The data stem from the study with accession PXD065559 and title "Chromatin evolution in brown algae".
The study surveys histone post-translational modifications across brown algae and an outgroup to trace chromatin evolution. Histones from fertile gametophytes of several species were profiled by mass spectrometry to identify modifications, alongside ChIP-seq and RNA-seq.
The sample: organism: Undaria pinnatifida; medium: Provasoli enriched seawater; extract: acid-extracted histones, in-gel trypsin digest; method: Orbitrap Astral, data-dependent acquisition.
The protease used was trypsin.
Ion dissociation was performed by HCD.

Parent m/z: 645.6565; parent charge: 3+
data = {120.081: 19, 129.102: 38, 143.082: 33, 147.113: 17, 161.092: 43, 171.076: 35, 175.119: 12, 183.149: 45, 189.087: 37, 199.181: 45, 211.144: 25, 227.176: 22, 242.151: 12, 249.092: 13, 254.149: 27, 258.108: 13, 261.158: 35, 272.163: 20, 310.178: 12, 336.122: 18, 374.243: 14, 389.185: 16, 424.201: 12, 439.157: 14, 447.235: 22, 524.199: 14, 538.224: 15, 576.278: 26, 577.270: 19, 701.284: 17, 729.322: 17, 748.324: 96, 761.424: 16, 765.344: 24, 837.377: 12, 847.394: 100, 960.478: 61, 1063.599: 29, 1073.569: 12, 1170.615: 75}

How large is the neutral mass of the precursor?
1933.948 Da [(m/z − 1.00728) × 3].

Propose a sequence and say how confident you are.
STSTM(+15.99)LQPLIVGDEHYK - firm, 99%

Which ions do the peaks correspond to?
y1 (147.11), y2 (310.18), y3 (447.24), y4 (576.28), y6 (748.32), y7 (847.39), y7^2 (424.20), y8 (960.48), y9 (1073.57), y10 (1170.62), b2 (189.09), b5 (524.20), b7 (765.34), y1-H2O (129.10), b2-H2O (171.08), b3-H2O (258.11), a2 (161.09), int(PL-CO) (183.15), int(LI-CO) (199.18), int(PL) (211.14), int(LI) (227.18), int(LQ) (242.15), int(TM(+15.99)) (249.09), int(STM(+15.99)) (336.12), int(M(+15.99)LQ) (389.19), int(GDEH) (439.16)

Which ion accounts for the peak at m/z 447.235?
The peak at m/z 447.235 is the ion y3, which here means the last 3 residues (HYK), charge 1+.

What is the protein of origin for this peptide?
ATP synthase subunit beta, chloroplastic (atpB, A0A0R6M916, Undaria pinnatifida), residues 359 to 375 (shared; other genes: 1).

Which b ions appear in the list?
b2, b5 and b7.